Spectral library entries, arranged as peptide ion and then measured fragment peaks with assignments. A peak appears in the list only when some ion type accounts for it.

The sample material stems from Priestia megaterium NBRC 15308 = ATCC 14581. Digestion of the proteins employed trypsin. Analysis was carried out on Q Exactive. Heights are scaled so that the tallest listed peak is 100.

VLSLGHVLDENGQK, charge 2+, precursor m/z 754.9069
<peaks>
  '110.072' '54' [immonium H]
  '129.102' '61' [y1-H2O]
  '130.086' '40' [y1-NH3]
  '147.113' '33' [y1]
  '167.093' '15' [internal GH-CO]
  '173.128' '19' [internal LS-CO]
  '185.164' '100' [a2]
  '186.087' '10' [internal GQ]
  '195.087' '55' [internal GH]
  '201.123' '33' [internal LS]
  '209.140' '22' [internal HV-CO]
  '213.159' '75' [b2]
  '237.135' '23' [internal HV]
  '258.145' '31' [y2-NH3]
  '275.173' '10' [y2]
  '282.180' '54' [b3-H2O]
  '294.156' '28' [internal GHV]
  '300.129' '7' [internal NGQ]
  '300.191' '36' [b3]
  '308.171' '17' [internal LGH]
  '332.194' '27' [y3]
  '395.202' '26' [internal SLGH]
  '407.239' '16' [internal LGHV]
  '429.209' '13' [y4-NH3]
  '446.236' '37' [y4]
  '520.261' '24' [y9++]
  '557.265' '8' [y5-H2O]
  '575.277' '37' [y5]
  '579.361' '23' [a6]
  '589.347' '14' [b6-H2O]
  '607.355' '67' [b6]
  '648.828' '11' [y12++]
  '690.303' '24' [y6]
  '705.375' '8' [y13++]
  '706.424' '27' [b7]
  '786.360' '11' [y7-NH3]
  '803.387' '78' [y7]
  '885.425' '12' [y8-NH3]
  '902.460' '52' [y8]
  '1039.506' '26' [y9]
  '1096.528' '39' [y10]
</peaks>
Probability: 99%

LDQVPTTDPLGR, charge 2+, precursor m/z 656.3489
<peaks>
  '101.071' '76' [immonium Q]
  '158.092' '2' [y1-NH3]
  '171.113' '3' [internal LG]
  '175.119' '6' [y1]
  '183.149' '5' [internal PL-CO]
  '199.107' '3' [internal PT]
  '200.139' '12' [internal QV-CO]
  '201.123' '11' [a2]
  '211.108' '2' [b2-H2O]
  '211.144' '3' [internal PL]
  '215.114' '1' [y2-NH3]
  '228.134' '6' [internal QV]
  '229.118' '33' [b2]
  '232.140' '3' [y2]
  '244.093' '25' [internal DQ]
  '329.182' '5' [a3]
  '339.166' '4' [b3-H2O]
  '340.149' '6' [b3-NH3]
  '343.161' '5' [internal DQV]
  '357.176' '54' [b3]
  '415.182' '4' [internal PTTD]
  '424.266' '4' [y4-H2O]
  '425.250' '5' [y4-NH3]
  '428.250' '5' [a4]
  '428.731' '2' [y8++]
  '438.234' '2' [b4-H2O]
  '442.277' '100' [y4]
  '456.245' '4' [b4]
  '557.302' '1' [y5]
  '658.352' '3' [y6]
  '759.401' '3' [y7]
  '838.437' '5' [y8-H2O]
  '856.451' '53' [y8]
  '955.522' '2' [y9]
</peaks>
Probability: 99%